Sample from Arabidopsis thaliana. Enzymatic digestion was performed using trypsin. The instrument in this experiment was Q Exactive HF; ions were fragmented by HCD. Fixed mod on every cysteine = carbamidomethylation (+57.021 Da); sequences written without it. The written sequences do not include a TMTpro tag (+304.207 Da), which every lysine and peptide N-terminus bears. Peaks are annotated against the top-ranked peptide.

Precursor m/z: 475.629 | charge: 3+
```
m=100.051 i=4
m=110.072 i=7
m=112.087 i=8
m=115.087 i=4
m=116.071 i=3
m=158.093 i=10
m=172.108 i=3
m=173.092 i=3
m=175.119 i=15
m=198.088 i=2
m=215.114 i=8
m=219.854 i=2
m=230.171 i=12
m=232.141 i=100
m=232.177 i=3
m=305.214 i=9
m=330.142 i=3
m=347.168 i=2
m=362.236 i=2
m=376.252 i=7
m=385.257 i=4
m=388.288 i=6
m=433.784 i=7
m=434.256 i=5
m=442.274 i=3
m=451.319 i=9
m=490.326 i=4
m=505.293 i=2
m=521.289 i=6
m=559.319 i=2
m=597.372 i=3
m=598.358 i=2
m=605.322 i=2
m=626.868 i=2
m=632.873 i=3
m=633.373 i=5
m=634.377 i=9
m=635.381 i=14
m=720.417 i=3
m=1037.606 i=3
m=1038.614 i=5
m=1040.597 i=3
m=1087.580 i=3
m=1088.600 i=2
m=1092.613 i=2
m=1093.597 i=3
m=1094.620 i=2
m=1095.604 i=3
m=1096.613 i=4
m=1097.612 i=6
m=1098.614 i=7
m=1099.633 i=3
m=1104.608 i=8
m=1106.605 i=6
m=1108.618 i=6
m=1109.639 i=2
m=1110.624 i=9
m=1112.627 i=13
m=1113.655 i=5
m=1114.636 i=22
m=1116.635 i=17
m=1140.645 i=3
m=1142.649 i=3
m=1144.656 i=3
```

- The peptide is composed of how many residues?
  7 amino acid residues.

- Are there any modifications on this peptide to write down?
  No, there is none to report.

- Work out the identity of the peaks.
  y2: 232.141
y1: 175.119
y1-NH3: 158.093
whole tag: 305.214
y2-NH3: 215.114
Imm-R-NH3: 112.087
b2(2+): 433.784
b1: 434.256
b3(2+): 490.326
b5(2+): 597.372
y3-NH3: 330.142
y3: 347.168
y5: 559.319

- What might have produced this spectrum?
  EKIVDGR (confidence 99%)

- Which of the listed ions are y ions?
  y1, y2, y3 and y5.

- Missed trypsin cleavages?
  Missed after K2; count 1.